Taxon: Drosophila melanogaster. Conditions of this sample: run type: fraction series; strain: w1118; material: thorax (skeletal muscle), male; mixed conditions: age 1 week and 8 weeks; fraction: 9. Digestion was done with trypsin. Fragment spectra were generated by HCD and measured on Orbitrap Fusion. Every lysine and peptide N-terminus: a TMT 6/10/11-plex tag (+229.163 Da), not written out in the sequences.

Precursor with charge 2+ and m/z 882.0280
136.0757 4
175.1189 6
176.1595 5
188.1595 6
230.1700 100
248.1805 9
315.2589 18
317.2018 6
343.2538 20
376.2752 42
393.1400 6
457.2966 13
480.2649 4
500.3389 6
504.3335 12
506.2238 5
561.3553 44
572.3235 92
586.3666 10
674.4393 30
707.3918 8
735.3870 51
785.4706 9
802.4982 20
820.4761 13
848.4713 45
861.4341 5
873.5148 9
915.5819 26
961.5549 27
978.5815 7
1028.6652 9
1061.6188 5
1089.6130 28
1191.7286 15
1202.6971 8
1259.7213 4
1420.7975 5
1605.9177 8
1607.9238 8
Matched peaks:
* 376.2752 = y1+
* 504.3335 = y2+
* 561.3553 = y3+
* 674.4393 = y4+
* 802.4982 = y5+
* 915.5819 = y6+
* 1028.6652 = y7+
* 1191.7286 = y8+
* 1420.7975 = y10+
* 343.2538 = b1+
* 457.2966 = b2+
* 572.3235 = b3+
* 735.3870 = b4+
* 848.4713 = b5+
* 961.5549 = b6+
* 1089.6130 = b7+
* 1202.6971 = b8+
* 1259.7213 = b9+
* 785.4706 = y5-NH3+
* 315.2589 = a1+
* 707.3918 = a4+
* 820.4761 = a5+
* 1061.6188 = a7+
* 873.5148 = prec-NH3++
* 393.1400 = int(NDY)
* 506.2238 = int(NDYI)
* 136.0757 = imm Y
* 230.1700 = tag ion
Shortlist:
- LNDYILQLGQK - very high
Modifications: only the fixed ones
Molecular formula: C75[13C]8H137N17[15N]2O22
Matched intensity: 89%
Cleavages seen: 10 of 10
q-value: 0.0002
From protein: SD07787p (Mipep, Q8T8Q1)
Protein positions: 189-199
Protein's organism: Drosophila melanogaster